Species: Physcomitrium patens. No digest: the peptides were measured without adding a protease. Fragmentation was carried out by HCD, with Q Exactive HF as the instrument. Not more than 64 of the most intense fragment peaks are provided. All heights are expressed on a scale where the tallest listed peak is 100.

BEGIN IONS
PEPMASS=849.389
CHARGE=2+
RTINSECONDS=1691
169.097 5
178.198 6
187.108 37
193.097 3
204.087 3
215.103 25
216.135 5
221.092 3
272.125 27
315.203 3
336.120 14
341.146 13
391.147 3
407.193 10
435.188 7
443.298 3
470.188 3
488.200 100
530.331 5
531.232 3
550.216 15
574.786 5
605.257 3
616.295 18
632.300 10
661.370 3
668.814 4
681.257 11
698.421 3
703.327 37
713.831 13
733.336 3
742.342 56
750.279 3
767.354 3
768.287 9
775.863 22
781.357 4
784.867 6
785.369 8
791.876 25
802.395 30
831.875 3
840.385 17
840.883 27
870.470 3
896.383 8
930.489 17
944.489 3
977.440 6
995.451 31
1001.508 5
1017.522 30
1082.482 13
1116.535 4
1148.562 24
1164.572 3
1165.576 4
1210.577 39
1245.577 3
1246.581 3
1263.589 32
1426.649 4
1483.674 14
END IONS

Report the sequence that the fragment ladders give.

The precursor at m/z 849.389, charge 2+, has a neutral mass of 1696.763 Da.

Take water plus a proton (19.018) as the start and read the y series from the C-terminus:
y? 391.147: +372.129 = a gap of unknown composition
y? 488.200: +97.053 = P
y? 616.295: +128.095 = K
y? 703.327: +87.032 = S
y? 802.395: +99.068 = V
y? 930.489: +128.094 = K
y? 1017.522: +87.033 = S
y? 1148.562: +131.040 = M
y? 1263.589: +115.027 = D
y? 1426.649: +163.060 = Y
y? 1483.674: +57.025 = G
From: last y ion; to: whole peptide (MH+); difference: 214.10 = a mass that would fit D + V

b ions read from the N-terminal end; the starting point is a proton (1.007):
b2 215.103: +214.096 = a mass that would fit D + V
b3 272.125: +57.022 = G
b4 435.188: +163.063 = Y
b5 550.216: +115.028 = D
b6 681.257: +131.041 = M
b7 768.287: +87.030 = S
b8 896.383: +128.096 = K
b9 995.451: +99.068 = V
b10 1082.482: +87.031 = S
b11 1210.577: +128.095 = K

Reading, N- to C-terminus: (214.096 Da)GYDMSKVSKP(372.129 Da) (unresolved stretches are given as masses).

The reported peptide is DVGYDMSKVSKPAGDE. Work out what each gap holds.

The gap of 214.096 is DV, calculated 214.095.
The gap of 372.129 is AGDE, calculated 372.128.
Peptide mass: 1696.761 Da (calculated).

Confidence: 99%
Explained peaks:
391.147 y4
488.200 y5
616.295 y6
703.327 y7
802.395 y8
930.489 y9
1017.522 y10
1148.562 y11
574.786 y11(2+)
1263.589 y12
632.300 y12(2+)
1426.649 y13
713.831 y13(2+)
1483.674 y14
742.342 y14(2+)
791.876 y15(2+)
215.103 b2
272.125 b3
435.188 b4
550.216 b5
681.257 b6
768.287 b7
896.383 b8
995.451 b9
1082.482 b10
1210.577 b11
775.863 b15(2+)
470.188 y5-18
785.369 y8-17
1245.577 y12-18
733.336 y14-18(2+)
750.279 b7-18
977.440 b9-18
767.354 b15-17(2+)
187.108 a2
407.193 a4
840.385 precursor-18(2+)
840.883 precursor-17(2+)
169.097 PA internal
193.097 GY-28 internal
216.135 SK internal
221.092 GY internal
315.203 SKV internal
336.120 GYD internal
341.146 PAGD internal
443.298 KVSK internal
1246.581 y12-18 iso1